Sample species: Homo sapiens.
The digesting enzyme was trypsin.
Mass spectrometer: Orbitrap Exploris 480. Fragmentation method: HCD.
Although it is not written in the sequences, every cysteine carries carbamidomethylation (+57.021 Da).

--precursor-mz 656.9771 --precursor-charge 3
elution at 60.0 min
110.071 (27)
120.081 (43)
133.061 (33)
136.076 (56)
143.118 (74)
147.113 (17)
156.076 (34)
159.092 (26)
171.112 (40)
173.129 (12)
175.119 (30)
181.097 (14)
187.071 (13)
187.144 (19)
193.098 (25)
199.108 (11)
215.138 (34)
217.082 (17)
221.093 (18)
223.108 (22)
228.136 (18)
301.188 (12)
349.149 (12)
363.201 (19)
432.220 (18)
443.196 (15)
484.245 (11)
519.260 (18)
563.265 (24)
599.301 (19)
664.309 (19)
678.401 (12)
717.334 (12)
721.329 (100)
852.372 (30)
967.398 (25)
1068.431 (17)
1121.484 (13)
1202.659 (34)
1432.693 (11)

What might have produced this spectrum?
AVGYQPTLATDMGTMQER - near certain

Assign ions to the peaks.
136.076 immonium Y, 143.118 a2, 171.112 b2, 175.119 y1, 181.097 PT-18 internal, 187.144 TL-28 internal, 193.098 GY-28 internal, 199.108 PT internal, 215.138 TL internal, 217.082 TD internal, 221.093 GY internal, 228.136 b3, 349.149 GYQ internal, 432.220 y3, 519.260 b5, 563.265 y4, 599.301 PTLATD internal, 664.309 y5, 717.334 y13-17^2, 721.329 y6, 852.372 y7, 967.398 y8, 1068.431 y9, 1121.484 y10-18